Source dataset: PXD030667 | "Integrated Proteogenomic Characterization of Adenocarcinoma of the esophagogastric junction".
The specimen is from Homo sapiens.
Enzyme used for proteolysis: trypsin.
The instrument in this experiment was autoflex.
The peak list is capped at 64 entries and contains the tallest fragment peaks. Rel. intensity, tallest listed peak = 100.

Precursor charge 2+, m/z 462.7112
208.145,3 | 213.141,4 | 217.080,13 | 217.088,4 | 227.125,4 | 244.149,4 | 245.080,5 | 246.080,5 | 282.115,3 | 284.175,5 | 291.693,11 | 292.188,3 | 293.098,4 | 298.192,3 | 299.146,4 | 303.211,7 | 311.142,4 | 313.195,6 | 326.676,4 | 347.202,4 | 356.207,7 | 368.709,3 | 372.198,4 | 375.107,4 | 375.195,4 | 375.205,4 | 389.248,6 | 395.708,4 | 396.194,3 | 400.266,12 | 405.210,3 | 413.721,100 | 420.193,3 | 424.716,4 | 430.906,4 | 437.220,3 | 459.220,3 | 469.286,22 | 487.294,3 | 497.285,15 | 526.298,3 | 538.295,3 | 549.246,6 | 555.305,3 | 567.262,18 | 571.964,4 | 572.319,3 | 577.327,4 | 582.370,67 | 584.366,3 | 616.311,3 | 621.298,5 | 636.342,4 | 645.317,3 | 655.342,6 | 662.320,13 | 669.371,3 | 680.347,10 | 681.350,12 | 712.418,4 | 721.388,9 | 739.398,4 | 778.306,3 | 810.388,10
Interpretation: DELS(ph)PKR, confident, 99%
Modifications: phosphorylation on S4; Mass error: -3.8 ppm; Source protein: NGFI-A-binding protein 1 (NAB1, Q13506); Protein positions: 325-331; Taxon: Homo sapiens
Ions assigned:
m/z 303.211: y2
m/z 400.266: y3
m/z 567.262: y4
m/z 680.347: y5
m/z 469.286: y4-H3PO4
m/z 582.370: y5-H3PO4
m/z 356.207: y6-H3PO4 2+
m/z 396.194: y6-H2O 2+
m/z 217.080: a2
m/z 413.721: p-H3PO4 2+